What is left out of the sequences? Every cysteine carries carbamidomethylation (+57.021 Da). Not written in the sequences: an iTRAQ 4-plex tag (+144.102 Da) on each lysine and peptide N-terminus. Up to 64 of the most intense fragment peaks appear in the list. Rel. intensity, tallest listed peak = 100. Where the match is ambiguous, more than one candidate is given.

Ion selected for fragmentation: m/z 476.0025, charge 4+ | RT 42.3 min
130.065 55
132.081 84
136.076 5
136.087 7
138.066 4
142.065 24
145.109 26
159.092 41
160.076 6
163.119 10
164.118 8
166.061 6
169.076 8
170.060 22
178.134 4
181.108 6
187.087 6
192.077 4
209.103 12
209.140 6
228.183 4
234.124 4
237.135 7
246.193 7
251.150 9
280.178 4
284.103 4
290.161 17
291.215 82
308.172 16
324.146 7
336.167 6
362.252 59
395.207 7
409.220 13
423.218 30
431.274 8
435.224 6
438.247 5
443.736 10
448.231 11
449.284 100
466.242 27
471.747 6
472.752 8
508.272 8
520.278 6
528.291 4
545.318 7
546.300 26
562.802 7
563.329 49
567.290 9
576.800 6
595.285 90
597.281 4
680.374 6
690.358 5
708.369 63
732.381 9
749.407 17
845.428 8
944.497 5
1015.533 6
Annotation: 291.215 y1, 362.252 y2, 449.284 y3, 563.329 y4, 749.407 y5, 443.736 y6++, 308.172 b1, 395.207 b2, 466.242 b3, 595.285 b4, 708.369 b5, 845.428 b6, 423.218 b6++, 944.497 b7, 472.752 b7++, 1015.533 b8, 508.272 b8++, 576.800 b9++, 431.274 y3-H2O, 545.318 y4-H2O, 546.300 y4-NH3, 732.381 y5-NH3, 435.224 y6-NH3++, 520.278 y8-NH3++, 448.231 b3-H2O, 690.358 b5-H2O, 280.178 a1, 438.247 a3, 567.290 a4, 680.374 a5, 471.747 prec-NH3++++, 181.108 AH-CO internal, 209.103 AH internal, 209.140 HV-CO internal, 237.135 HV internal, 251.150 LH internal, 324.146 HW internal, 136.076 Y immonium, 159.092 W immonium, 145.109 intact tag
Best candidate: YSAELHVAHWNSAK (firm, 99%)
Precursor error: -1.4 ppm
Share of listed intensity explained: 72%
Bonds covered: 13 of 13
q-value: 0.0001
Taxon: Homo sapiens
Measured neutral mass: 1899.981 Da
Stretches of unproven order: none

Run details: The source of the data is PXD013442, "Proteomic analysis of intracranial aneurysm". Source species: Homo sapiens. Experimental condition: material: brain vessel tissue; groups in itraq mix: control and three intracranial aneurysm subgroups (pooled). Proteins were subjected to digestion with trypsin. Spectra were acquired by HCD fragmentation; the instrument was LTQ Orbitrap.